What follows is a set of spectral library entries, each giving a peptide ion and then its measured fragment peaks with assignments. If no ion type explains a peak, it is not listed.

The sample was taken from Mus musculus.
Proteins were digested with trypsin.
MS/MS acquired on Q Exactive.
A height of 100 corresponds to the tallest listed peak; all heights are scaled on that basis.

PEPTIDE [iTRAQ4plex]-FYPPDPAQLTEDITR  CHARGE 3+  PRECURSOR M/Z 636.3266
101.071	19	imm Q
120.081	100	imm F
136.076	57	imm Y
145.108	30	whole tag
158.093	11	y1-NH3
175.119	43	y1
292.177	14	b1
297.155	16	int. PAQ
310.139	27	int. PPD
346.125	13	int. TED
389.250	27	y3
455.242	39	b2
478.229	14	int. PPDPA
504.278	20	y4
552.293	9	b3
633.321	18	y5
734.367	53	y6
764.373	90	b5
847.452	45	y7
958.487	14	y8-NH3
975.515	22	y8
Match confidence: 99%